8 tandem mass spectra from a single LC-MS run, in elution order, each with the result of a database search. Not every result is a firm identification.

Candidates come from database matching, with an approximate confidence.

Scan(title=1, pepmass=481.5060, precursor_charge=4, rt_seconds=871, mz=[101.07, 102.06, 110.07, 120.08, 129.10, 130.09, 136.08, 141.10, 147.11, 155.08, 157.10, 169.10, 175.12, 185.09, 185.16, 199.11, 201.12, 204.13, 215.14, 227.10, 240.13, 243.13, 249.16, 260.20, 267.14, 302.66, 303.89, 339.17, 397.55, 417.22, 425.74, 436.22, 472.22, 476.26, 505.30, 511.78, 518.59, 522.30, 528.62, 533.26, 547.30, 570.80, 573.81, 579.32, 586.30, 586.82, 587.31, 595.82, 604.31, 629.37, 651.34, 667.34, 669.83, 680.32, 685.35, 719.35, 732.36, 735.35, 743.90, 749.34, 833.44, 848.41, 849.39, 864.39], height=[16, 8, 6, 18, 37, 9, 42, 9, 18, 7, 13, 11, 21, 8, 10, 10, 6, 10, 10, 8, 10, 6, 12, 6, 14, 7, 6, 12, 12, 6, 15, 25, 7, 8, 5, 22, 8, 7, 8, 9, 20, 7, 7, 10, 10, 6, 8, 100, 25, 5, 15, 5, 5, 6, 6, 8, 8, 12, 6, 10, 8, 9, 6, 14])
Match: SPPGPPAQPAATPTSPHRR at M+1 [confident]
Bonds covered: 10 of 18
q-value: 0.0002
Protein: Striated muscle preferentially expressed protein kinase (SPEG, Q15772)
Order not shown by the fragments: S1-P2, P3-G4, P6-A7, P13-R18
Fragment matches: 101.07 imm. Q, 110.07 imm. H, 141.10 internal PA-CO, 155.08 internal PG, 157.10 a2, 169.10 internal PA, 175.12 y1, 185.09 b2, 199.11 internal TP, 240.13 internal PAA, 339.17 b4, 397.55 y11+++, 417.22 y7-NH3++, 425.74 y7++, 436.22 b5, 476.26 y8++, 511.78 y9++, 528.62 y15+++, 547.30 y10++, 586.30 b7-H2O, 586.82 y11-H2O++, 587.31 y11-NH3++, 595.82 y11++, 604.31 b7, 651.34 y12-NH3++, 732.36 b8, 743.90 y14++, 833.44 y7-NH3

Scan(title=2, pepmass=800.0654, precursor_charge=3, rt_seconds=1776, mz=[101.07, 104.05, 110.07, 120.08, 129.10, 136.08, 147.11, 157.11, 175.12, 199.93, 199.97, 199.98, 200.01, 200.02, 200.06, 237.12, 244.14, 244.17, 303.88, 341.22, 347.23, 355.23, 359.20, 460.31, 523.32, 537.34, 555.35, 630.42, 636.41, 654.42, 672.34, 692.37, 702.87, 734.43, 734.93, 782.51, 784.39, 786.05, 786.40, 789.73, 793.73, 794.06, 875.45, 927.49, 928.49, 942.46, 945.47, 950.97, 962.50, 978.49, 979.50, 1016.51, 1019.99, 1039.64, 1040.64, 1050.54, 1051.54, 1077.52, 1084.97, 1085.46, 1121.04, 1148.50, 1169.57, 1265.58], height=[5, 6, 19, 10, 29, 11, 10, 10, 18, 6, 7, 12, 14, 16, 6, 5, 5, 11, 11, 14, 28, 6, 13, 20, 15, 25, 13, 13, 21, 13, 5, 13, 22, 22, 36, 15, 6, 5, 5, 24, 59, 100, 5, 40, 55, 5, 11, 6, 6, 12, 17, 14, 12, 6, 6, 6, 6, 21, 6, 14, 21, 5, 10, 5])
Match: RSPSASSLSSMSSVASSVSSRPSR at M+1 [fairly confident]
Bonds covered: 7 of 23
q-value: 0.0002
Protein: CAP-Gly domain-containing linker protein 1 (CLIP1, P30622)
Order not shown by the fragments: P3-L8, S9-S13, V14-A15, S16-R21, P22-S23
Fragment matches: 104.05 imm. M, 157.11 y1-H2O, 175.12 y1, 244.14 b2, 359.20 y3, 672.34 y6-NH3, 786.40 b8, 793.73 prec-H2O+++, 794.06 prec-NH3+++, 942.46 b10-H2O, 945.47 y9-NH3, 962.50 y9, 1016.51 y10-NH3, 1019.99 b21++, 1077.52 y22++, 1121.04 y23++, 1265.58 b13

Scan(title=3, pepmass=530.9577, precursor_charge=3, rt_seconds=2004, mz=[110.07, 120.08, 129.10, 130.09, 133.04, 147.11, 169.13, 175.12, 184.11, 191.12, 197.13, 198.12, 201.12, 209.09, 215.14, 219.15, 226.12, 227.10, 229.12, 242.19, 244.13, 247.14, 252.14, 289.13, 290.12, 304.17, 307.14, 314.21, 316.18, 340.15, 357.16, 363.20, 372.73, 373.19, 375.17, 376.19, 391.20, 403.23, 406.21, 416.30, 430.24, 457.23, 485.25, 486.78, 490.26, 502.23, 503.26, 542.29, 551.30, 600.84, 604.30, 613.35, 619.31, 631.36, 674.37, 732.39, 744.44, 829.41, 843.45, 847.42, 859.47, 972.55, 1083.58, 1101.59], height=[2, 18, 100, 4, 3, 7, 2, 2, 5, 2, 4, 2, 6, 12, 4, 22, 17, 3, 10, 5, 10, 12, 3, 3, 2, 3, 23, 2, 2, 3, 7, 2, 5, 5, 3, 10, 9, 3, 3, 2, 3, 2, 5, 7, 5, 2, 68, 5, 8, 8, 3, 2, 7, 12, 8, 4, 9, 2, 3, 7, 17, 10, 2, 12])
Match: GLATFEIDLKEAQR [fairly confident]
Bonds covered: 7 of 13
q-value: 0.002
Protein: Density-regulated protein (DENR, O43583)
Order not shown by the fragments: G1-F5, E11-Q13
Fragment matches: 120.08 imm. F, 175.12 y1, 252.14 y4++, 316.18 y5++, 372.73 y6++, 430.24 y7++, 485.25 y4-H2O, 486.78 y8++, 490.26 b5, 503.26 y4, 542.29 y9-H2O++, 551.30 y9++, 613.35 y5-H2O, 619.31 b6, 631.36 y5, 732.39 b7, 744.44 y6, 829.41 b8-H2O, 847.42 b8, 859.47 y7, 972.55 y8, 1083.58 y9-H2O, 1101.59 y9

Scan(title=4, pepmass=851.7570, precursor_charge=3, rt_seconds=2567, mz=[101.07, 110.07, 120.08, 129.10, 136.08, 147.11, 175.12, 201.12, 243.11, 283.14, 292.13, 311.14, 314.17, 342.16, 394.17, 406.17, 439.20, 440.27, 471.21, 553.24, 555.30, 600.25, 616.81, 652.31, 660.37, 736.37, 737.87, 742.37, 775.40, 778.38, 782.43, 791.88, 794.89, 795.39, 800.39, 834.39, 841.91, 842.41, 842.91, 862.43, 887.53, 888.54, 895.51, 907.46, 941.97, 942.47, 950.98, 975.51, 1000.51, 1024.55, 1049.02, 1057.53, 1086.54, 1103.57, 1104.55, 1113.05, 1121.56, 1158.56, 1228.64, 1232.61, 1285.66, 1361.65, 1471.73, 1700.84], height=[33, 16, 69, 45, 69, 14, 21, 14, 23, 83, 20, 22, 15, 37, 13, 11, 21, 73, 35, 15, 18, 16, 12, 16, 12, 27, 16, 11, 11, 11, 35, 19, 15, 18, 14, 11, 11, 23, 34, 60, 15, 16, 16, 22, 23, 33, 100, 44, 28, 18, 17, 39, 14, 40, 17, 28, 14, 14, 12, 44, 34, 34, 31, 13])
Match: FYQNVSITQGEGGFEINLDHRK at M+1 [confident]
Bonds covered: 16 of 21
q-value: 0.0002
Protein: ATP synthase mitochondrial F1 complex assembly factor 2 (ATPAF2, Q8N5M1)
Order not shown by the fragments: F1-Y2, G10-E11, G13-F14, N17-L18, H20-R21
Fragment matches: 101.07 imm. Q, 110.07 imm. H, 120.08 imm. F, 129.10 y1-H2O, 136.08 imm. Y, 147.11 y1, 201.12 internal SI, 243.11 internal QN, 283.14 a2, 292.13 internal YQ, 311.14 b2, 406.17 internal YQN, 439.20 b3, 440.27 y3, 553.24 b4, 555.30 y4, 652.31 b5, 736.37 y13++, 782.43 y6, 791.88 y14-NH3++, 800.39 y14++, 841.91 y15-H2O++, 842.41 y15-NH3++, 842.91 y15-NH3++ iso1, 895.51 y7, 907.46 y16++, 941.97 y17-H2O++, 942.47 y17-NH3++, 950.98 y17++, 1000.51 y18++, 1024.55 y8, 1049.02 y19-NH3++, 1057.53 y19++, 1113.05 y20-NH3++, 1121.56 y20++, 1228.64 y10, 1285.66 y11, 1471.73 y13, 1700.84 y15

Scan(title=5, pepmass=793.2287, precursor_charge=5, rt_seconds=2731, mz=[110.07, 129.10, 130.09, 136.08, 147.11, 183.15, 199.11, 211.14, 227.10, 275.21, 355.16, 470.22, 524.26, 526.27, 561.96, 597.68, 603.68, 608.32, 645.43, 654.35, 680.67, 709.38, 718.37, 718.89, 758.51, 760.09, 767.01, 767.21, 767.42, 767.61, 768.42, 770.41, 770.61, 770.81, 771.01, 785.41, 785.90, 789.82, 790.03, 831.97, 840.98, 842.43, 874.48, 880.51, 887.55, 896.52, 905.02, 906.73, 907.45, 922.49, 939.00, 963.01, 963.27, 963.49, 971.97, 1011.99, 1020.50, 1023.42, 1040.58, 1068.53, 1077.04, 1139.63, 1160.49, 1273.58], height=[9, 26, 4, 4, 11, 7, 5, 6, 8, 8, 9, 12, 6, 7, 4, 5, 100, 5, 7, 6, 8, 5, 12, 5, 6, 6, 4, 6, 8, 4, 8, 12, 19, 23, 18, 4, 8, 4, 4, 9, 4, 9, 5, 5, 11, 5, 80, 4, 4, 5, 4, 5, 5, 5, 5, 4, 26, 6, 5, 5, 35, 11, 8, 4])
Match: IPEQSVLLLHAC[Carbamidomethyl]AHNPTGVDPRPEQWKEIATVVKK at M+1 [fairly confident]
Bonds covered: 13 of 34
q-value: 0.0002
Protein: Aspartate aminotransferase, mitochondrial (GOT2, P00505)
Order not shown by the fragments: E3-V6, L9-H14, P16-T17, G18-D20, P21-K27, A30-V33
Fragment matches: 110.07 imm. H, 129.10 y1-H2O, 130.09 y1-NH3, 147.11 y1, 183.15 a2, 199.11 internal PT, 211.14 b2, 227.10 internal PE, 275.21 y2, 355.16 internal PEQ, 470.22 internal PTGVD, 561.96 b15+++, 603.68 y15+++, 608.32 internal PRPEQ, 645.43 y6, 654.35 b6, 718.37 b20+++, 758.51 y7, 760.09 y20+++, 770.41 y34^5, 770.61 y34^5 iso1, 770.81 y34^5 iso2, 771.01 y34^5 iso3, 785.41 b14++, 842.43 b15++, 880.51 b8, 887.55 y8, 896.52 y15-NH3++, 905.02 y15++, 1040.58 y18++, 1068.53 b28+++, 1077.04 b20++, 1139.63 y20++

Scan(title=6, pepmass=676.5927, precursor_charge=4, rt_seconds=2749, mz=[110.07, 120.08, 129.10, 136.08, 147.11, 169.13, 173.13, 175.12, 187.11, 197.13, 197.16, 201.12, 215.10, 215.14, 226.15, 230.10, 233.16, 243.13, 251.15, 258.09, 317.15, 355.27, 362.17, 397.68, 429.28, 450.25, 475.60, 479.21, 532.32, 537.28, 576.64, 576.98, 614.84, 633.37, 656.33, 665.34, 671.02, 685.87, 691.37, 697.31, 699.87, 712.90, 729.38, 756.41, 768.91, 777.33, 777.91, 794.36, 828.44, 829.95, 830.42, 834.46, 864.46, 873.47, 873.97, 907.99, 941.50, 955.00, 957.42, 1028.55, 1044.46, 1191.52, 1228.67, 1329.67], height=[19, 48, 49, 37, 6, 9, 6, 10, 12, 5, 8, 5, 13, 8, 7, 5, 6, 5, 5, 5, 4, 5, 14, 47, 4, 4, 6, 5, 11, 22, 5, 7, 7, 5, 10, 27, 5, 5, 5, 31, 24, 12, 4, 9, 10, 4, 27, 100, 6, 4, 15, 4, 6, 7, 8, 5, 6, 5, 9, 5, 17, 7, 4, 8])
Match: KLLSTGDDFGKVHLFSYPC[Carbamidomethyl]SQFR at M+1 [confident]
Bonds covered: 11 of 22
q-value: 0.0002
Protein: Echinoderm microtubule-associated protein-like 1 (EML1, O00423)
Order not shown by the fragments: K1-L3, S4-D8, F9-H13, Q21-F22
Fragment matches: 110.07 imm. H, 120.08 imm. F, 136.08 imm. Y, 169.13 b3-H2O++, 173.13 internal LS-CO, 175.12 y1, 201.12 internal LS, 230.10 internal PC[Carbamidomethyl]-CO, 251.15 internal HL, 258.09 internal PC[Carbamidomethyl], 355.27 b3, 397.68 y6++, 450.25 y3, 479.21 y7++, 537.28 y4, 697.31 y5, 699.87 b13++, 756.41 b14++, 777.33 y6-NH3, 794.36 y6, 829.95 b15++, 830.42 b8, 864.46 b16-H2O++, 873.47 b16++, 873.97 b16++ iso1, 955.00 b17++, 957.42 y7, 1044.46 y8, 1191.52 y9

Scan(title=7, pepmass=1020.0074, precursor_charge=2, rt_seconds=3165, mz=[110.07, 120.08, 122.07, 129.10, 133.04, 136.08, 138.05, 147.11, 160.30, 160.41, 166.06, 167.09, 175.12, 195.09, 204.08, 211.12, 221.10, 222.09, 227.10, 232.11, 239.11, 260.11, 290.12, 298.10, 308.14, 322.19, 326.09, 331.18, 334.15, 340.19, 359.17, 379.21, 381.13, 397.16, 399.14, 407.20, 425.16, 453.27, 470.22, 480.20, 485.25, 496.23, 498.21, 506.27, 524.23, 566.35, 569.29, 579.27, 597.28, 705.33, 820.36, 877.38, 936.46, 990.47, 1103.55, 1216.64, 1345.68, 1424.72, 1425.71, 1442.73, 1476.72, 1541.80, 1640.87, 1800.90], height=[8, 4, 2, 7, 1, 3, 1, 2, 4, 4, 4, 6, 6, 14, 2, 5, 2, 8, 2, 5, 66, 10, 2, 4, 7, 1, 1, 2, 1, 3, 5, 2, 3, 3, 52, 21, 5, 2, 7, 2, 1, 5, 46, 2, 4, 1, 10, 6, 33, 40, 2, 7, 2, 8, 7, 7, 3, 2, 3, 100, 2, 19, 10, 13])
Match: THC[Carbamidomethyl]VVPELIIGN[Deamidated]GYYFR [confident]
Bonds covered: 14 of 16
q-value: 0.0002
Protein: Myosin-binding protein C, cardiac-type (MYBPC3, Q14896)
Order not shown by the fragments: T1-H2, G13-Y14
Fragment matches: 110.07 imm. H, 120.08 imm. F, 133.04 imm. C(cam), 136.08 imm. Y, 175.12 y1, 211.12 a2, 221.10 b2-H2O, 227.10 internal PE, 232.11 internal C[Carbamidomethyl]V-CO, 239.11 b2, 260.11 internal C[Carbamidomethyl]V, 298.10 internal HC[Carbamidomethyl], 322.19 y2, 340.19 internal PEL, 359.17 internal C[Carbamidomethyl]VV, 381.13 b3-H2O, 397.16 internal HC[Carbamidomethyl]V, 399.14 b3, 453.27 internal PELI, 470.22 a4, 480.20 b4-H2O, 485.25 y3, 496.23 internal HC[Carbamidomethyl]VV, 498.21 b4, 566.35 internal PELII, 569.29 a5, 579.27 b5-H2O, 597.28 b5, 705.33 y5, 820.36 y6, 877.38 y7, 936.46 b8, 990.47 y8, 1103.55 y9, 1216.64 y10, 1345.68 y11, 1424.72 y12-H2O, 1425.71 y12-NH3, 1442.73 y12, 1541.80 y13, 1640.87 y14, 1800.90 y15

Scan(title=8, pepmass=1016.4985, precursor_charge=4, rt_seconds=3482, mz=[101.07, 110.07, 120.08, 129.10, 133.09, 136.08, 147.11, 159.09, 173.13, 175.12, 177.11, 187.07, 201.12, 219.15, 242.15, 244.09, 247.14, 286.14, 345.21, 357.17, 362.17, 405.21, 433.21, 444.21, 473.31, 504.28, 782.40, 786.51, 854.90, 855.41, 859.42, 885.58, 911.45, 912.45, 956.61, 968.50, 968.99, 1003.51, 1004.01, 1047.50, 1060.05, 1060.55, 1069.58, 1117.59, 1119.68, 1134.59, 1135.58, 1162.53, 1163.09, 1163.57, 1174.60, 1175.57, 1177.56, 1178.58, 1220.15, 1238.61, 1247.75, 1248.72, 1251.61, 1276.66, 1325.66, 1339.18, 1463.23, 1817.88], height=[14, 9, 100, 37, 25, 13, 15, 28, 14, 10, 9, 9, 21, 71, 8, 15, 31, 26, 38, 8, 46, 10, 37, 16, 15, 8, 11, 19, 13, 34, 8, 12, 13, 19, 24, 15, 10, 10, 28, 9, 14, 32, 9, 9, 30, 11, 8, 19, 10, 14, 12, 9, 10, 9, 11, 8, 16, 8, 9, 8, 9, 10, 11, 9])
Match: FVDAVNSAFWSDADHTDFIDTAGAM[Oxidation]LQYAVSLLKPTK at M+2 [leaning]; alternatively FVDAVNSAFW[Oxidation]SDADHTDFIDTAGAMLQYAVSLLKPTK at M+2 [doubtful]
Same sequence; the site is what is uncertain.
Protein: Ubiquinone biosynthesis monooxygenase COQ6, mitochondrial (COQ6, Q9Y2Z9)
Fragment matches, assuming the first: 101.07 imm. Q, 110.07 imm. H, 120.08 imm. F, 129.10 y1-H2O, 136.08 imm. Y, 147.11 y1, 159.09 imm. W, 173.13 internal SL-CO, 187.07 internal DA, 201.12 internal SL, 219.15 a2, 242.15 internal LQ, 247.14 b2, 286.14 internal VDA, 345.21 y3, 362.17 b3, 405.21 a4, 433.21 b4, 473.31 y4, 786.51 y7, 885.58 y8, 956.61 y9, 1119.68 y10, 1247.75 y11

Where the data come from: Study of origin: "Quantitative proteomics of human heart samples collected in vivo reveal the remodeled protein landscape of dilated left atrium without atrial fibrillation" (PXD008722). Taxon: Homo sapiens. Sample details: material: right atrium biopsy; clinical group: mitral valve regurgitation; fraction: 5. Protease used: trypsin. Acquisition: HCD on Q Exactive.